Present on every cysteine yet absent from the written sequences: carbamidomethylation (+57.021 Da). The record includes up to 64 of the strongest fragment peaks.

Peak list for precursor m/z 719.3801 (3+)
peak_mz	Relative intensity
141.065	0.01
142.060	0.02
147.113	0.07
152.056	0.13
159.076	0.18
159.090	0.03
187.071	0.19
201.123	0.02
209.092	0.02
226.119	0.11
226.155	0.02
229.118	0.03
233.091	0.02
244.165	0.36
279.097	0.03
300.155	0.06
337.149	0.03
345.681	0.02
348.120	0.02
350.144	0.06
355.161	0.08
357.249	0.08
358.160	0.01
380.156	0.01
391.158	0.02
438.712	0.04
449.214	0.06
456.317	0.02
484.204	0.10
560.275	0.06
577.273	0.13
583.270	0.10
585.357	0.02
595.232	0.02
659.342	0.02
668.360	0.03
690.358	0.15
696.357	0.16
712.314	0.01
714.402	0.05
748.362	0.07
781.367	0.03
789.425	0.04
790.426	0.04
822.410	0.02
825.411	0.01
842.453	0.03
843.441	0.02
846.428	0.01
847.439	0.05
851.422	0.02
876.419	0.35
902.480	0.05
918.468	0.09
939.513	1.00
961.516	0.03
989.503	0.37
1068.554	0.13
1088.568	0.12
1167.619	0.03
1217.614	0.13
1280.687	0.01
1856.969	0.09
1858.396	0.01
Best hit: N(deam)ALPDHVQIVEPQEEVLPK (98%)
PTMs: deamidation on N1
Formula: C96H154N24O32
Error: +1.1 ppm
Matched intensity: 83%
Cleavages seen: 14 of 18
Organism: Caenorhabditis elegans
Order not fixed by the main ion series: N1-A2, P4-V7
Peak assignments:
147.113	y1
159.076	a2
187.071	b2
201.123	internal-VE-CO
226.119	internal-PQ
226.155	y2-H2O
229.118	internal-VE
244.165	y2
300.155	b3
337.149	internal-EPQ-H2O
350.144	internal-PDH
355.161	internal-EPQ
357.249	y3
358.160	internal-EEV
438.712	b8 2+
449.214	internal-PDHV
456.317	y4
484.204	internal-EPQE
577.273	internal-PDHVQ
583.270	internal-PQEEV
585.357	y5
690.358	internal-PDHVQI
696.357	internal-PQEEVL
714.402	y6
748.362	b7
842.453	y7
876.419	b8
939.513	y8
989.503	b9
1068.554	y9
1088.568	b10
1167.619	y10
1217.614	b11
1856.969	y16

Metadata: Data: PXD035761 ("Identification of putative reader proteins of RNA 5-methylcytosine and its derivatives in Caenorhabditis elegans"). The material is from Caenorhabditis elegans. The peptides result from digestion with trypsin. The spectra were recorded on Q Exactive. Peaks come from MaxQuant's processed lists, in which most multiply charged fragments are given as 1+.